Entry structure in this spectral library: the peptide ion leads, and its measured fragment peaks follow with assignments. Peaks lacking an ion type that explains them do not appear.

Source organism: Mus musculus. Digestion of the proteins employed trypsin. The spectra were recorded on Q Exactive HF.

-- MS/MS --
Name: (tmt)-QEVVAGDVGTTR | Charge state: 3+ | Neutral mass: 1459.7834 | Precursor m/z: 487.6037
101.072, Intensität 5 "immonium Q"
102.056, Intensität 9 "immonium E"
112.087, Intensität 5 "immonium R-NH3"
143.118, Intensität 6 "int VA-CO"
158.093, Intensität 13 "y1-NH3"
171.113, Intensität 4 "int VA"
175.119, Intensität 30 "y1"
230.171, Intensität 33 "intact tag"
244.093, Intensität 15 "int AGD"
259.141, Intensität 12 "y2-NH3"
276.167, Intensität 4 "y2"
330.234, Intensität 12 "a1"
358.229, Intensität 47 "b1"
360.189, Intensität 4 "y3-NH3"
377.215, Intensität 6 "y3"
416.226, Intensität 8 "y4-H2O"
417.209, Intensität 9 "y4-NH3"
434.236, Intensität 58 "y4"
459.277, Intensität 29 "a2"
533.305, Intensität 52 "y5"
558.347, Intensität 23 "a3"
586.341, Intensität 100 "b3"
648.333, Intensität 9 "y6"
657.414, Intensität 5 "a4"
685.410, Intensität 28 "b4"
705.354, Intensität 21 "y7"
756.446, Intensität 4 "b5"
776.392, Intensität 20 "y8"
928.495, Intensität 11 "b7"
Est. probability: 0.99

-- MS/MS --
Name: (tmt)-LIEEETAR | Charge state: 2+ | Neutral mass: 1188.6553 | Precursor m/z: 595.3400
102.056, Intensität 10 "immonium E"
158.093, Intensität 10 "y1-NH3"
175.119, Intensität 26 "y1"
230.170, Intensität 100 "intact tag"
315.260, Intensität 11 "a1"
343.254, Intensität 15 "b1"
347.204, Intensität 13 "y3"
456.338, Intensität 10 "b2"
476.246, Intensität 5 "y4"
585.380, Intensität 12 "b3"
605.289, Intensität 11 "y5"
714.424, Intensität 19 "b4"
843.460, Intensität 12 "b5"
847.416, Intensität 6 "y7"
Est. probability: 0.99

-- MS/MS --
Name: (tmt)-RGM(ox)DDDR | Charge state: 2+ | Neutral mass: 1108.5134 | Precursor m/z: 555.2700
112.088, Intensität 8 "immonium R-NH3"
158.093, Intensität 16 "y1-NH3"
175.119, Intensität 100 "y1"
290.146, Intensität 94 "y2"
386.272, Intensität 7 "b1"
405.173, Intensität 8 "y3"
520.202, Intensität 5 "y4"
523.266, Intensität 17 "parent-CH4SO 2+"
546.261, Intensität 4 "parent-H2O 2+"
641.358, Intensität 21 "b4-CH4SO"
660.257, Intensität 7 "y6-CH4SO"
756.384, Intensität 27 "b5-CH4SO"
871.408, Intensität 9 "b6-CH4SO"
Est. probability: 0.90

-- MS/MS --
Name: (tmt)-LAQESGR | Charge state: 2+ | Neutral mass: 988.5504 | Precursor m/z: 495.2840
112.088, Intensität 19 "immonium R-NH3"
158.093, Intensität 44 "y1-NH3"
172.108, Intensität 9 "int AQ-CO"
175.119, Intensität 62 "y1"
200.103, Intensität 20 "int AQ"
215.114, Intensität 11 "y2-NH3"
230.171, Intensität 100 "intact tag"
232.141, Intensität 9 "y2"
302.146, Intensität 13 "y3-NH3"
315.260, Intensität 28 "a1"
319.173, Intensität 48 "y3"
343.255, Intensität 29 "b1"
414.292, Intensität 42 "b2"
542.351, Intensität 40 "b3"
643.398, Intensität 11 "a4"
647.312, Intensität 28 "y6"
671.394, Intensität 23 "b4"
Est. probability: 0.99

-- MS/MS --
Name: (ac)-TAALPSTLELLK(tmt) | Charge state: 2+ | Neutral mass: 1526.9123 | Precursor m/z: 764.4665
157.097, Intensität 4 "int PS-CO"
167.082, Intensität 5 "int PS-H2O"
185.092, Intensität 4 "int PS"
187.144, Intensität 3 "int TL-CO"
197.092, Intensität 100 "b2-H2O"
197.128, Intensität 2 "int TL-H2O"
215.103, Intensität 49 "b2"
215.139, Intensität 4 "int TL"
230.171, Intensität 23 "intact tag"
243.134, Intensität 4 "int LE"
258.145, Intensität 16 "a3"
268.130, Intensität 18 "b3-H2O"
286.140, Intensität 71 "b3"
344.181, Intensität 3 "int TLE"
371.229, Intensität 3 "a4"
376.276, Intensität 48 "y1"
381.214, Intensität 5 "b4-H2O"
399.224, Intensität 7 "b4"
489.361, Intensität 29 "y2"
528.268, Intensität 9 "int PSTLE"
602.445, Intensität 21 "y3"
641.353, Intensität 3 "int PSTLEL"
713.478, Intensität 3 "y4-H2O"
731.488, Intensität 16 "y4"
844.573, Intensität 7 "y5"
945.623, Intensität 4 "y6"
1032.653, Intensität 4 "y7"
1129.706, Intensität 17 "y8"
Est. probability: 0.99

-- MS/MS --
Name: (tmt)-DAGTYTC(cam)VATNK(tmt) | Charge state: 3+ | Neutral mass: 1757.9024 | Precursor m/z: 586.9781
133.043, Intensität 35 "immonium C(cam)"
136.076, Intensität 91 "immonium Y"
230.171, Intensität 69 "intact tag"
345.198, Intensität 13 "b1"
376.276, Intensität 37 "y1"
416.235, Intensität 11 "b2"
473.257, Intensität 24 "b3"
473.294, Intensität 7 "y2-NH3"
490.320, Intensität 37 "y2"
546.309, Intensität 20 "a4"
556.294, Intensität 31 "b4-H2O"
574.304, Intensität 100 "b4"
591.368, Intensität 44 "y3"
644.394, Intensität 12 "y4-H2O"
662.405, Intensität 45 "y4"
709.374, Intensität 14 "a5"
719.357, Intensität 10 "b5-H2O"
737.369, Intensität 46 "b5"
761.473, Intensität 8 "y5"
810.420, Intensität 6 "a6"
820.406, Intensität 34 "b6-H2O"
838.416, Intensität 17 "b6"
970.454, Intensität 10 "a7"
998.447, Intensität 12 "b7"
Est. probability: 0.99